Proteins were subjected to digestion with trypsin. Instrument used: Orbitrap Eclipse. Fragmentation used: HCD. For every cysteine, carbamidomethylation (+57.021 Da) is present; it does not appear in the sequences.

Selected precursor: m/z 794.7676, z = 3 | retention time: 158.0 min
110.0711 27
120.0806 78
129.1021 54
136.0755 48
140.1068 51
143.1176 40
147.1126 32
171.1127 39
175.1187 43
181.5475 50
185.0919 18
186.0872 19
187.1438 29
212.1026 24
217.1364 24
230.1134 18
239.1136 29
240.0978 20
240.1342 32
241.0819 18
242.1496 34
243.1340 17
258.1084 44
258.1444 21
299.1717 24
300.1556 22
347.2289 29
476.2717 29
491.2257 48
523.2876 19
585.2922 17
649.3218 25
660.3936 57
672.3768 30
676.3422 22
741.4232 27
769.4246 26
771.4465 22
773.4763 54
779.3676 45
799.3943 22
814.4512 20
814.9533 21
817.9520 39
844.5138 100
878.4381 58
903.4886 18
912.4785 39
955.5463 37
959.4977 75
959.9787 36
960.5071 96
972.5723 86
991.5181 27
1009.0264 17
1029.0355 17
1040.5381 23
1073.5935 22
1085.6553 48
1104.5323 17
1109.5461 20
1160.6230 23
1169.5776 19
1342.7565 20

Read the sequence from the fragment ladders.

Charge 3+ and m/z 794.7676 put the neutral mass of the precursor at 2381.281 Da.

Here is the y series, read from the C-terminus and starting from water plus a proton (19.018):
y1 147.1126: +128.0948 = K
y3 347.2289: +200.1163 = a gap (could be L/I + S, or T + V, in either order)
y4 476.2717: +129.0428 = E
y? 660.3936: +184.1219 = a gap (could be A + L/I, in either order)
y? 773.4763: +113.0827 = L/I
y? 844.5138: +71.0375 = A
y? 972.5723: +128.0585 = Q
y? 1085.6553: +113.0830 = L/I
y? 1342.7565: +257.1012 = a gap (could be A + W, or C(+57.02) + P, or E + Q, in either order)
MH+ exceeds the last y ion by 1039.53, corresponding to residues left unassigned

Take a proton (1.007) as the start and read the b series from the N-terminus:
b2 171.1127: +170.1054 = a gap (could be A + V, or G + L/I, in either order)
b3 299.1717: +128.0590 = Q
b? 799.3943: +500.2226 = residues left unassigned
b? 912.4785: +113.0842 = L/I
b? 1040.5381: +128.0596 = Q
b? 1169.5776: +129.0395 = E

From b 1169.5776, y 1085.6553 and the neutral mass: 128.06 = Q

The steps fix (170.1054 Da)Q(500.2226 Da)LQEQLQAL(184.1219 Da)E(200.1163 Da)K, where a mass stands for residues that they leave open. Leu and Ile weigh the same, so both are written L.

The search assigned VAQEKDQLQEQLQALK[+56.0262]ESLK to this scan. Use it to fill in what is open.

VA weighs 170.106, for the gap of 170.1054.
EKDQ weighs 500.223, for the gap of 500.2226.
K[+56.0262] weighs 184.121, for the gap of 184.1219.
SL weighs 200.116, for the gap of 200.1163.
Whole peptide: calculated 2381.280 Da, measured 2381.281.

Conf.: probable, 90%
What each peak is: y7 844.5138, y8 972.5723, y5 660.3936, y1-18 129.1021, y6 773.4763, y9 1085.6553, a2 143.1176, b8 912.4785, b2 171.1127, y8-17 955.5463, y1 147.1126, y3 347.2289, y4 476.2717, b11(2+) 649.3218, b3 299.1717, b9 1040.5381, b7 799.3943, y11 1342.7565, b10 1169.5776, b10(2+) 585.2922